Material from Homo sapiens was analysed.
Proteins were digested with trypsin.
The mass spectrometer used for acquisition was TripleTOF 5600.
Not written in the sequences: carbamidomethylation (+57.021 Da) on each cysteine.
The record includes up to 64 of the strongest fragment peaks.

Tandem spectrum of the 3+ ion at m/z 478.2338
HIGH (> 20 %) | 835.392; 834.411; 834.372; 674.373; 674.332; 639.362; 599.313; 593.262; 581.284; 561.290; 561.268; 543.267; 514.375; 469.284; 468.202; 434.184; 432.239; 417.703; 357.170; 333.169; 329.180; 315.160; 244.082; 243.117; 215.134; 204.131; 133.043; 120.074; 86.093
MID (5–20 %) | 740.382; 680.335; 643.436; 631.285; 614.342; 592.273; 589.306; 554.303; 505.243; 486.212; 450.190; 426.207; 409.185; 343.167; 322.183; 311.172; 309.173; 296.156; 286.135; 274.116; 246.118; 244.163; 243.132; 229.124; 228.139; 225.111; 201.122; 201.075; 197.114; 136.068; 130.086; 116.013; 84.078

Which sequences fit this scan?
EIADGLCLEVEGK 99%

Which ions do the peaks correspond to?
{"130.086": "y1-NH3", "133.043": "immonium C(cam)", "204.131": "y2", "243.132": "b2", "296.156": "b3-H2O", "329.180": "y6-NH3++", "409.185": "y7-NH3++", "417.703": "y7++", "432.239": "y4", "468.202": "b5-H2O", "486.212": "b5", "543.267": "y5-H2O", "561.290": "y5", "581.284": "b6-H2O", "599.313": "b6", "674.373": "y6", "834.411": "y7"}

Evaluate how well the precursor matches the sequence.
Error in ppm: -8.3 (calculated m/z 478.2378).

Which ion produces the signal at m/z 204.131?
The signal at m/z 204.131 corresponds to y2, namely the last 2 residues (GK), charge 1+.

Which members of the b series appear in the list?
b2, b5 and b6.